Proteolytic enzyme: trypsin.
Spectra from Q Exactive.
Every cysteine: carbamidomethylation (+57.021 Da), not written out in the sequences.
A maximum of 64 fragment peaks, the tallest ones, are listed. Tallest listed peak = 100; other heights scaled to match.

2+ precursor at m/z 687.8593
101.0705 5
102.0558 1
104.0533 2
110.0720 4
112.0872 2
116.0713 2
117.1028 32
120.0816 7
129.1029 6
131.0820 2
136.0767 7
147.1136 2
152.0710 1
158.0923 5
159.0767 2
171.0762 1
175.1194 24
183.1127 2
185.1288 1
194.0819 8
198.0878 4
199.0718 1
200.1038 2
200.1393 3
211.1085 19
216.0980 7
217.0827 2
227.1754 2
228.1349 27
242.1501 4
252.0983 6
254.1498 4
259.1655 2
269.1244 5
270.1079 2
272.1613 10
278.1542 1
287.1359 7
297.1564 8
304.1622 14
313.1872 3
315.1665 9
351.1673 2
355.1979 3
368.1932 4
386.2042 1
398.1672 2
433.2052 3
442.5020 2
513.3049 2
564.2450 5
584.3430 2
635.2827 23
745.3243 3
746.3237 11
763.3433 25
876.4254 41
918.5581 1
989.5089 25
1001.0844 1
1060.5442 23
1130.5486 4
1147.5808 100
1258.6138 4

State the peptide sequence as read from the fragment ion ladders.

A neutral mass of 1373.704 Da follows from the precursor at m/z 687.8593 with charge 2+.

y series | from C-terminus | start H2O + H+ (19.018):
y1 175.1194: +156.1016 = R
y2 304.1622: +129.0428 = E
y3 433.2052: +129.0430 = E
y4 564.2450: +131.0398 = M
y5 635.2827: +71.0377 = A
y6 763.3433: +128.0606 = Q
y7 876.4254: +113.0821 = L/I
y8 989.5089: +113.0835 = L/I
y9 1060.5442: +71.0353 = A
y10 1147.5808: +87.0366 = S
Subtract the last y ion from the whole peptide (MH+): 227.13 = a gap that could be A + R, or L/I + N, or Q + V

b ions, from the N-terminus, starting at a proton (1.007):
b2 228.1349: +227.1276 = a gap that could be A + R, or L/I + N, or Q + V
b3 315.1665: +87.0316 = S
b4 386.2042: +71.0377 = A

Combined: <gap 227.1276>SALLQAMEER. These steps give only the mass of each gap. Any L could be I.

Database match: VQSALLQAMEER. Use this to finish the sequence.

227.1276 Da is VQ, whose residues add up to 227.127.
Whole peptide: calculated 1373.697 Da, measured 1373.704.

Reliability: almost certain
Fragment annotation: 175.1194 = y1 +R, 304.1622 = y2 +E, 433.2052 = y3 +E, 564.2450 = y4 +M, 635.2827 = y5 +A, 763.3433 = y6 +Q, 876.4254 = y7 +L, 989.5089 = y8 +L, 1060.5442 = y9 +A, 1147.5808 = y10 +S, 228.1349 = b2 +VQ, 315.1665 = b3 +S, 386.2042 = b4 +A, 158.0923 = y1-NH3, 287.1359 = y2-NH3, 745.3243 = y6-H2O, 1130.5486 = y10-NH3, 1258.6138 = y11-NH3, 211.1085 = b2-NH3, 297.1564 = b3-H2O, 368.1932 = b4-H2O, 200.1393 = a2, 131.0820 = int SA-CO, 159.0767 = int SA, 185.1288 = int AL, 198.0878 = int QS-H2O, 200.1038 = int QA, 216.0980 = int QS, 227.1754 = int LL, 242.1501 = int LQ, 254.1498 = int SAL-H2O, 272.1613 = int SAL, 313.1872 = int LQA, 101.0705 = Q immonium, 102.0558 = E immonium, 104.0533 = M immonium, 112.0872 = R-NH3 immonium